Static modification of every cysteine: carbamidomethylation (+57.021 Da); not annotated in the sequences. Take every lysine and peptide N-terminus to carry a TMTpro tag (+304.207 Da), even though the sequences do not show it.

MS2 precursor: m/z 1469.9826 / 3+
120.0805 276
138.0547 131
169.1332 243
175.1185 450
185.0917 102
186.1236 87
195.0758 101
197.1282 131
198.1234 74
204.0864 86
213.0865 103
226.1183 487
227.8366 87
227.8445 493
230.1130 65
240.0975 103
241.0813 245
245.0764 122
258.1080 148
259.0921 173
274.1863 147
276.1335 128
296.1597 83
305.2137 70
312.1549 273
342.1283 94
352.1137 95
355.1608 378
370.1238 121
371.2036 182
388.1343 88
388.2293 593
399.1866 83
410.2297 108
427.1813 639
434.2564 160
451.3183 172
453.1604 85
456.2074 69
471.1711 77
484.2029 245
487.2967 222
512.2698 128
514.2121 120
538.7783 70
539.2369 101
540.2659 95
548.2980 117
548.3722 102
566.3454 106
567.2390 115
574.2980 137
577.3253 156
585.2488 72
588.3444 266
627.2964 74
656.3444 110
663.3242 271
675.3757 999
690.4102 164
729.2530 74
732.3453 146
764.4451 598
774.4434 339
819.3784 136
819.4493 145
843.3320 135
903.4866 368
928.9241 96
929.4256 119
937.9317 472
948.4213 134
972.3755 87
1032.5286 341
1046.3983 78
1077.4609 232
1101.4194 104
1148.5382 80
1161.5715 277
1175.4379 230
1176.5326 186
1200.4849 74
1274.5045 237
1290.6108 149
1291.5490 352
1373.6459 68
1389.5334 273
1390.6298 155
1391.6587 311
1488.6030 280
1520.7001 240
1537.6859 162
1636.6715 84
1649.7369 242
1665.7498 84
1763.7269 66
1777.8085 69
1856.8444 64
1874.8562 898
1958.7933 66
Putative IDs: {"ENDS(ph)SEEVDVFQGSSPVDDIPQEETEEEEVSTVNVR": 0.75, "ENDSS(ph)EEVDVFQGSSPVDDIPQEETEEEEVSTVNVR": 0.25}
Protein's organism: Homo sapiens; Observed mass: 4406.926 Da
Identified fragments, taking the likeliest candidate: 120.0805 immonium F | 169.1332 internal PV-CO | 175.1185 y(1) | 185.0917 internal SP | 197.1282 internal PV | 198.1234 internal PQ-CO | 226.1183 internal PQ | 230.1130 internal QE-CO | 240.0975 internal QE-H2O | 241.0813 internal EE-H2O | 258.1080 internal QE | 259.0921 internal EE | 274.1863 y(2) | 276.1335 internal FQ | 305.2137 whole tag | 312.1549 internal PVD | 355.1608 internal PQE | 370.1238 internal EEE-H2O | 371.2036 y(3)-NH3 | 388.1343 internal EEE | 388.2293 y(3) | 399.1866 internal SPVD | 427.1813 internal PVDD | 434.2564 b(1) | 484.2029 internal PQEE | 487.2967 y(4) | 540.2659 internal PVDDI | 548.2980 b(2) | 585.2488 internal PQEET | 588.3444 y(5) | 663.3242 b(3) | 675.3757 y(6) | 732.3453 b(4)-H3PO4 | 774.4434 y(7) | 819.3784 b(5)-H3PO4 | 903.4866 y(8) | 928.9241 y(16)-H2O^2+ | 929.4256 y(16)-NH3^2+ | 937.9317 y(16)^2+ | 948.4213 b(6)-H3PO4 | 1032.5286 y(9) | 1046.3983 b(6) | 1077.4609 b(7)-H3PO4 | 1161.5715 y(10) | 1175.4379 b(7) | 1176.5326 b(8)-H3PO4 | 1274.5045 b(8) | 1290.6108 y(11) | 1291.5490 b(9)-H3PO4 | 1373.6459 y(12)-H2O | 1389.5334 b(9) | 1390.6298 b(10)-H3PO4 | 1391.6587 y(12) | 1488.6030 b(10) | 1520.7001 y(13) | 1537.6859 b(11)-H3PO4 | 1649.7369 y(14) | 1665.7498 b(12)-H3PO4 | 1763.7269 b(12) | 1777.8085 y(15) | 1856.8444 y(16)-H2O | 1874.8562 y(16)

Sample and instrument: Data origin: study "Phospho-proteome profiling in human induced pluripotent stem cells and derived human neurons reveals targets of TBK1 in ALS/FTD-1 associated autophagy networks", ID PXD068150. Sample organism: Homo sapiens. The sample: method: TMTpro 18-plex, Orbitrap HCD MS2. Digestion of the proteins employed trypsin. Fragmentation method: HCD.